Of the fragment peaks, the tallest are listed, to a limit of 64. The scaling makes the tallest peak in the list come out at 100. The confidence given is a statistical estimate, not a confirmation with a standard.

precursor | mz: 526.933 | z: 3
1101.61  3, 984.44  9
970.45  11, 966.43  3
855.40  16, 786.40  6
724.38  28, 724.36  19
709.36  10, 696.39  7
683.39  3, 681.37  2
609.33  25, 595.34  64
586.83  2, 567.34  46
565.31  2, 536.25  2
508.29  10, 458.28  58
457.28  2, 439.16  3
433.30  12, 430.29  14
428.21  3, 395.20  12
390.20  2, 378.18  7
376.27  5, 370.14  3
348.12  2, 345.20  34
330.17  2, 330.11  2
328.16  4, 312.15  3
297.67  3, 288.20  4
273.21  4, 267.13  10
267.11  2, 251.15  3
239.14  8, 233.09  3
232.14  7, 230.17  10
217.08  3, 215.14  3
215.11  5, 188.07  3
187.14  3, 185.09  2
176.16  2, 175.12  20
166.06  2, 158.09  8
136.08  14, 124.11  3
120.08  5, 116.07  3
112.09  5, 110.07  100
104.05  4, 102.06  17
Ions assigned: 110.07: immonium H, 595.34: b3, 458.28: b2, 567.34: a3, 345.20: b1, 724.38: b4, 609.33: y5, 175.12: y1, 724.36: y6, 102.06: immonium E, 855.40: y7, 430.29: a2, 136.08: immonium Y, 395.20: y3, 970.45: b6, 230.17: tag ion, 508.29: y4, 984.44: y8, 158.09: y1-NH3, 696.39: a4, 232.14: y2, 378.18: y3-NH3, 112.09: immonium R-NH3, 215.11: y2-NH3, 104.05: immonium M, 187.14: int TL-CO, 251.15: int LH, 312.15: int DTL-H2O, 428.21: b5 2+, 966.43: y8-H2O, 215.14: int TL, 217.08: int DT, 348.12: int MDT, 330.17: int DTL, 267.11: int HE, 330.11: int MDT-H2O, 536.25: b7 2+
Best candidate: (tmt)-DLHEMDTLYGR 99%
Elemental formula: C65[13C]4H108N17[15N]O22S
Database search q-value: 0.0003
Protein's organism: Nematostella vectensis
Residues the ladder does not order: none

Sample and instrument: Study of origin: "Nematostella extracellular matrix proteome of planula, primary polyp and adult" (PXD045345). Derived from Nematostella vectensis. Sample details: material: decellularized mesoglea (extracellular matrix). Digestion enzyme: trypsin. Spectra were acquired on Q Exactive.